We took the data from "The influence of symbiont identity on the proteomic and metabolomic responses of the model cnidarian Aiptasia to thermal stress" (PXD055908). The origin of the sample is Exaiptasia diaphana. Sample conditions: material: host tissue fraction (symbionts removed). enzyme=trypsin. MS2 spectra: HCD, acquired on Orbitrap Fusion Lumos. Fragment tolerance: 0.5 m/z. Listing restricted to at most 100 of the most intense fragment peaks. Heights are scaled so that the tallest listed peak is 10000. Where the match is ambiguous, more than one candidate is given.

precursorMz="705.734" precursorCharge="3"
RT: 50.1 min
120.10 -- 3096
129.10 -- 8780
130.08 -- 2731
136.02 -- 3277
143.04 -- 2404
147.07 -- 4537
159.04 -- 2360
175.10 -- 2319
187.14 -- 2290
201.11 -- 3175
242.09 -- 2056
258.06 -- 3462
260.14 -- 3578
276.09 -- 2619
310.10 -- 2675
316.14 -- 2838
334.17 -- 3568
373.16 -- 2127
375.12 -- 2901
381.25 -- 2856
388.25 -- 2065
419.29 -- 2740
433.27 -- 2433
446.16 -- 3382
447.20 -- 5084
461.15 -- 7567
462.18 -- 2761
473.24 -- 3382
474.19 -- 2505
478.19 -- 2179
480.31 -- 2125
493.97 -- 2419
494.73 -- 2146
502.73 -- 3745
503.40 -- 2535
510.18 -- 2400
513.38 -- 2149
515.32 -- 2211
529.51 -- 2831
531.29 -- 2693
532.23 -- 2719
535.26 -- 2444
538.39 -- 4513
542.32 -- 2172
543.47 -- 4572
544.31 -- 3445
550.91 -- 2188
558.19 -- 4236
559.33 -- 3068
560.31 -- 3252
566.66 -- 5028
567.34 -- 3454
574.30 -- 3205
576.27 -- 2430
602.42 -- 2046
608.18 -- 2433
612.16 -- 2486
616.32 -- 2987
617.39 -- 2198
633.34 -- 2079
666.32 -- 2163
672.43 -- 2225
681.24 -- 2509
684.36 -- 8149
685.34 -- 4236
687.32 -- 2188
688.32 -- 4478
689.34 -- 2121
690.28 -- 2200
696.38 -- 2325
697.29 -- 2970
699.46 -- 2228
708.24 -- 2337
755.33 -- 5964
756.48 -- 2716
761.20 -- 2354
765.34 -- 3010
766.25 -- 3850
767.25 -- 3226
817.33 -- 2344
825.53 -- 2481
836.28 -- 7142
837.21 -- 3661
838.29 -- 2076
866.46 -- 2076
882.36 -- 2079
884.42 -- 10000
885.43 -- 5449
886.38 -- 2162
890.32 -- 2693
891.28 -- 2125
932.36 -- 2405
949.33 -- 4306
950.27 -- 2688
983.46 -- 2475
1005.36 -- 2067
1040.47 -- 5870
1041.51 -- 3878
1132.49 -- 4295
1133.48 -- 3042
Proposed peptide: KPLHTIAENAGVEAPLVVEK
How sure: very high, 99%
Runners-up: none
Modified residues: none
Bond coverage: 13 of 19
Source protein: Heat shock protein 60 (A0A913XXE1)
Protein positions: 484-503
Precursor neutral mass: 2114.180 Da
Annotated peaks: 884.42 [y8]; 684.36 [y6]; 755.33 [y7]; 1040.47 [y10]; 885.43 [y8 iso1]; 566.66 [b11(2+)]; 147.07 [y1]; 538.39 [b10(2+)]; 1132.49 [b11]; 685.34 [y6 iso1]; 1041.51 [y10 iso1]; 502.73 [b9(2+)]; 1133.48 [b11 iso1]; 765.34 [b15(2+)]; 616.32 [b12(2+)]; 375.12 [y3]; 381.25 [b7(2+)]; 756.48 [y7 iso1]; 276.09 [y2]; 681.24 [b13(2+)]; 474.19 [y4]; 983.46 [y9]; 690.28 [b6]; 666.32 [y6-H2O]